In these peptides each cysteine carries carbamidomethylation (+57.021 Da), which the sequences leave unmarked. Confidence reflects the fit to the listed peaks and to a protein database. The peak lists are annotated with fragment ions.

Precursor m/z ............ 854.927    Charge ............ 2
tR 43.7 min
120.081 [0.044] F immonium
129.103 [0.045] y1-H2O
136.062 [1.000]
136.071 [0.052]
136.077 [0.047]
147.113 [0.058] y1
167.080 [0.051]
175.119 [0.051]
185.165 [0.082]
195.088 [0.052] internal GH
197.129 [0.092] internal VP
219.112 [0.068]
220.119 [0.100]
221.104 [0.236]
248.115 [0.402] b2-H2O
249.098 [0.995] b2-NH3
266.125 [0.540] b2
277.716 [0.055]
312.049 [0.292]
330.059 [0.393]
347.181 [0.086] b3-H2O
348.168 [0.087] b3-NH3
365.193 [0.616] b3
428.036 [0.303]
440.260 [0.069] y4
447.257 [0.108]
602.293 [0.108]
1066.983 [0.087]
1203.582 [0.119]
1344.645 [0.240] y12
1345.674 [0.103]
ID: QHVPVFVSDEMVGHK
Probability correct: 0.90
Monoisotopic mass: 1707.8403 Da; Bond coverage: 4 of 14; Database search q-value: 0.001; Protein: Small ribosomal subunit protein uS19 (rpsS, A6TEW8); Protein positions: 56-70; Taxon: Klebsiella pneumoniae

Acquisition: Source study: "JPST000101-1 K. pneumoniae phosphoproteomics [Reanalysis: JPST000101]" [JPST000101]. Sampled organism(s): Klebsiella pneumoniae. Proteins were cut into peptides with trypsin. Measured on TripleTOF 5600.